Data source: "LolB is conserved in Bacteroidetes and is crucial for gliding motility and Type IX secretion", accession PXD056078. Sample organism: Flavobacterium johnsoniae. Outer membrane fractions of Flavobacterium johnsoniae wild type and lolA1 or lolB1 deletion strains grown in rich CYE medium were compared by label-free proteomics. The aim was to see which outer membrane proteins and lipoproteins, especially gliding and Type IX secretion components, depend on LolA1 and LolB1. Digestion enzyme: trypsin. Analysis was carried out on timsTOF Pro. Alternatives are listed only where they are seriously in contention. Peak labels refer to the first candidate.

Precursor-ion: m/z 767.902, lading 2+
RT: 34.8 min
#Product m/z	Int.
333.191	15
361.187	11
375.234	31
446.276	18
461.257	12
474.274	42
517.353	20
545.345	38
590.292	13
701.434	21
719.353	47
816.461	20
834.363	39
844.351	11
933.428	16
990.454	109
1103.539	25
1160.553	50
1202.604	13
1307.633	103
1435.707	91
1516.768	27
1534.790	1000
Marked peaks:
m/z 333.191: y2 +WK
m/z 461.257: y3 +Q
m/z 590.292: y4 +E
m/z 834.363: y6 +DE
m/z 933.428: y7 +V
m/z 990.454: y8 +G
m/z 1103.539: y9 +I
m/z 1160.553: y10 +G
m/z 1307.633: y11 +F
m/z 1435.707: y12 +K
m/z 375.234: b3 +VKF
m/z 545.345: b5 +GI
m/z 701.434: b7 +GV
m/z 816.461: b8 +D
m/z 1202.604: b11 +EEQ
m/z 517.353: a5
m/z 1534.790: precursor
m/z 446.276: int KFGI
Proposed sequence: VKFGIGVDEEQWK (99%)
Mods: none
Monoisotopic mass: 1533.7827 Da
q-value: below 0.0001
Observed mass: 1533.789 Da
Residues whose order the peaks leave open: W12-K13